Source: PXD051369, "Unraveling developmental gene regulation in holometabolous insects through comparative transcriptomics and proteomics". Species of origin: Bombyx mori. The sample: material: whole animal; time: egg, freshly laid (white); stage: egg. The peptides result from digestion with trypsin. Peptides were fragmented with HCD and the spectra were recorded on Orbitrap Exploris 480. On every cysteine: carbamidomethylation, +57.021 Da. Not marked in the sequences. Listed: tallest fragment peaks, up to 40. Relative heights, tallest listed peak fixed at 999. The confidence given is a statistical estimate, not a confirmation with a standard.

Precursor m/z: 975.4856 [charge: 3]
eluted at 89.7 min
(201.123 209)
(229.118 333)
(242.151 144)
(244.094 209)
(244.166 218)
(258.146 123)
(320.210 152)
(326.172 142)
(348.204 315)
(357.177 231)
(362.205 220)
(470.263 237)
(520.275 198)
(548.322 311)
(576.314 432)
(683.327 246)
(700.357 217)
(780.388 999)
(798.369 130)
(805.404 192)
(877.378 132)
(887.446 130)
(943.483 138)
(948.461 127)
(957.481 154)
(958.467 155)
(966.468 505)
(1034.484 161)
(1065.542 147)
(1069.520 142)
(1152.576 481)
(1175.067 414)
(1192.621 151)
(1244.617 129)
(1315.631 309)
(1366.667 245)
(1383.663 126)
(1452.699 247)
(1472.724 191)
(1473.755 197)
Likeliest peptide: VEPLHPDQDQTLVHYSVWPYSASQK (prob. 90%)
PTMs: none
Bond coverage: 12 of 24
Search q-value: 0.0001
Observed mass: 2923.435 Da
Identified fragments: 780.39 (y7), 966.47 (y8), 1152.58 (y10), 576.31 (b5), 1175.07 (y20^2), 229.12 (b2), 348.20 (internal PLH), 548.32 (a5), 1315.63 (y11), 1452.70 (y12), 683.33 (y6), 362.21 (y3), 201.12 (a2), 244.09 (internal DQ), 520.28 (y5), 805.40 (b14^2), 1472.72 (b13), 1065.54 (y9), 326.17 (b3), 948.46 (y8-H2O), 258.15 (y2-NH3)